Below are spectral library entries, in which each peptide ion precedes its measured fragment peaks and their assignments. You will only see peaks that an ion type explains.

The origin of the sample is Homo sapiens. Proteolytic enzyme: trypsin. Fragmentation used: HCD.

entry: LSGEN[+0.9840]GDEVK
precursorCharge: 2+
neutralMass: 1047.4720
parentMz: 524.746
peak m/e rel_int ion
1 102.055 0.60 Imm-E
2 129.102 0.42 y1-H2O+
3 130.086 0.20 y1-NH3+
4 145.061 0.13 int(SG)
5 147.113 0.33 y1+
6 159.076 0.14 int(GE-CO)
7 173.128 0.76 a2+
8 183.113 0.22 b2-H2O+
9 187.072 0.21 int(GE)
10 201.124 0.54 b2+
11 217.083 0.05 int(EN[+0.9840]-CO)
12 227.066 0.06 int(EN[+0.9840]-H2O)
13 240.134 0.18 b3-H2O+
14 245.077 0.18 int(EN[+0.9840])
15 246.181 0.18 y2+
16 258.145 0.10 b3+
17 274.103 0.05 int(SGE)
18 288.083 0.06 int(N[+0.9840]GD)
19 302.099 0.05 int(GEN[+0.9840])
20 357.214 0.04 y3-H2O+
21 375.223 0.10 y3+
22 387.189 0.04 b4+
23 490.250 0.04 y4+
24 547.272 0.47 y5+
25 662.301 0.65 y6+
26 791.338 0.05 y7+
27 848.362 0.84 y8+
28 917.383 0.06 y9-H2O+
29 935.393 1.00 y9+
Conf.: 0.99

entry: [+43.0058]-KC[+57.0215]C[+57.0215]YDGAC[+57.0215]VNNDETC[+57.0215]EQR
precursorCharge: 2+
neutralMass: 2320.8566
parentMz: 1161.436
peak m/e rel_int ion
1 172.109 0.06 b1+
2 175.119 0.13 y1+
3 303.176 0.30 y2+
4 315.108 0.06 b2-NH3+
5 321.068 0.08 int(C[+57.0215]C[+57.0215])
6 332.137 0.24 b2+
7 432.217 0.15 y3+
8 439.129 0.12 int(C[+57.0215]YD)
9 475.139 0.33 b3-NH3+
10 492.170 0.14 b3+
11 592.248 0.32 y4+
12 599.155 0.09 int(C[+57.0215]C[+57.0215]YD)
13 655.243 0.06 b4+
14 693.303 0.51 y5+
15 822.337 0.40 y6+
16 881.289 0.24 b7-NH3+
17 937.363 0.22 y7+
18 938.370 0.23 y7+ isotope
19 1051.414 0.42 y8+
20 1165.448 1.00 y9+
21 1264.512 0.44 y10+
22 1407.516 0.13 y11-NH3+
23 1424.557 0.82 y11+
24 1495.569 0.14 y12+
25 1552.593 0.70 y13+
26 1667.628 0.41 y14+
27 1830.675 0.12 y15+
28 1831.672 0.20 y15+ isotope
29 1990.700 0.12 y16+
Conf.: 0.99

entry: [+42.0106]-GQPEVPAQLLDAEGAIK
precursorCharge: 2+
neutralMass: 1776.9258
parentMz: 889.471
peak m/e rel_int ion
1 101.071 0.12 Imm-Q
2 102.055 0.08 Imm-E
3 129.102 0.20 y1-H2O+
4 130.087 0.14 y1-NH3+
5 147.113 0.21 y1+
6 210.087 0.37 b2-H2O+
7 211.072 0.13 b2-NH3+
8 228.098 0.76 b2+
9 242.150 0.28 int(GAI)
10 260.197 0.14 y2+
11 297.155 0.37 a3+
12 326.170 0.95 int(PEV)
13 388.256 0.10 y4+
14 410.241 0.18 int(PAQL)
15 437.162 0.13 b4-NH3+
16 454.192 0.18 b4+
17 517.300 0.09 y5+
18 523.323 0.11 int(PAQLL)
19 588.337 0.25 y6+
20 613.344 0.09 y12++
21 638.351 0.17 int(PAQLLD)
22 703.365 0.19 y7+
23 816.443 0.16 y8+
24 929.533 0.18 y9+
25 1225.680 1.00 y12+
26 1324.744 0.12 y13+
Conf.: 0.99